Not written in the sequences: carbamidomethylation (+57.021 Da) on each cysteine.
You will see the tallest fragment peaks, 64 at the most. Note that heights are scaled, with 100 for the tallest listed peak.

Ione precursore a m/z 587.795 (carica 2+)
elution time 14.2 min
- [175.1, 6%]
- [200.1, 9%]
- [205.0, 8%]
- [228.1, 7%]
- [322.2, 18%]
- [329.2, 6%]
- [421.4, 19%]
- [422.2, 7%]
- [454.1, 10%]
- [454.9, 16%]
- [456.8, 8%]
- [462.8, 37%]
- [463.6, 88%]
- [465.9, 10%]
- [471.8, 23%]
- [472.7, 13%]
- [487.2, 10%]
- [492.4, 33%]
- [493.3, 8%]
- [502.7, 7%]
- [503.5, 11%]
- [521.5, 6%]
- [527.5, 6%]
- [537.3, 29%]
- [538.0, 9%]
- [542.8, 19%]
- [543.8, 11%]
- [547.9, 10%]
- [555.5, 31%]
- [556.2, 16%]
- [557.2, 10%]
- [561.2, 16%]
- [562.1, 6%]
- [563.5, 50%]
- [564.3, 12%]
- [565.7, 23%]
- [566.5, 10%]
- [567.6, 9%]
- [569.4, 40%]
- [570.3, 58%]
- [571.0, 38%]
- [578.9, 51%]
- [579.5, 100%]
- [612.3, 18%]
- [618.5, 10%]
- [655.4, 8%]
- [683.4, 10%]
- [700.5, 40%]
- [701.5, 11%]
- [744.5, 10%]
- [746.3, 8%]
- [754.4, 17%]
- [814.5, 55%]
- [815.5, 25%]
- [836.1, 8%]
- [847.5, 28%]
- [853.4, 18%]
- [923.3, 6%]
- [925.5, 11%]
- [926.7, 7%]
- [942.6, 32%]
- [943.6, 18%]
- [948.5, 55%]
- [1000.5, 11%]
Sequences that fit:
1) TMQNHAAVFR: 0.99
PTMs: none
Molecular formula: C50H79N17O14S
Calculated monoisotopic mass: 1173.5713 Da
Order taken from the database: none
Peak annotations: {"322.2": "y(2)", "421.4": "y(3)", "422.2": "y(3) isotope", "471.8": "y(8)++", "492.4": "y(4)", "493.3": "y(4) isotope", "537.3": "y(9)++", "563.5": "y(5)", "564.3": "y(5) isotope", "578.9": "p-H2O++", "612.3": "b(5)", "655.4": "a(6)", "683.4": "b(6)", "700.5": "y(6)", "701.5": "y(6) isotope", "754.4": "b(7)", "814.5": "y(7)", "815.5": "y(7) isotope", "853.4": "b(8)", "942.6": "y(8)", "943.6": "y(8) isotope", "1000.5": "b(9)"}

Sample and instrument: Recorded for this sample: organism: Thraustochytrium sp; strain: ATCC 26185; material: cells; treatment: NaCl 0 g/L. Digestion was done with trypsin. The data were collected using CID fragmentation. MS2 resolution: low (0.5 m/z tolerance).